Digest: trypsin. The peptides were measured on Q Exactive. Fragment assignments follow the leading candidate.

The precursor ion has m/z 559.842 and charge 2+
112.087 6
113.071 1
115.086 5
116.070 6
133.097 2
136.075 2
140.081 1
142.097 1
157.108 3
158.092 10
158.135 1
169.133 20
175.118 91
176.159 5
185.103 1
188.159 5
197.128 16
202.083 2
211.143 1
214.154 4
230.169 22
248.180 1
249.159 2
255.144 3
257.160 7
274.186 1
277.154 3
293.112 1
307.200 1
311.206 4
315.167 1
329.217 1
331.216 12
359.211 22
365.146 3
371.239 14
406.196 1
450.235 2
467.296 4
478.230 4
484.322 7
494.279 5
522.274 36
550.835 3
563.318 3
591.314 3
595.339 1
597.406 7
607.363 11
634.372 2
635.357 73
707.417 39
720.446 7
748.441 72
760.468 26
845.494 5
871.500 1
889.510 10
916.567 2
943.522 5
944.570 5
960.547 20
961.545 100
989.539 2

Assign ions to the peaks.
112.087 imm R-NH3 | 136.075 imm Y | 157.108 y1-H2O | 158.092 y1-NH3 | 169.133 internal-PV-CO | 175.118 y1 | 197.128 internal-PV | 211.143 internal-LP | 230.169 intact tag | 249.159 internal-YL-CO | 257.160 y2-NH3 | 274.186 y2 | 277.154 internal-YL | 331.216 a1 | 359.211 b1 | 371.239 y3 | 467.296 y4-NH3 | 484.322 y4 | 494.279 a2 | 522.274 b2 | 550.835 parent-H2O^2+ | 597.406 y5 | 607.363 a3 | 635.357 b3 | 720.446 a4 | 748.441 b4 | 760.468 y6 | 845.494 b5 | 916.567 a6 | 944.570 b6

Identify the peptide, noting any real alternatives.
[+229.1629]-EYLLPVR, very high

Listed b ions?
b1, b2, b3, b4, b5 and b6.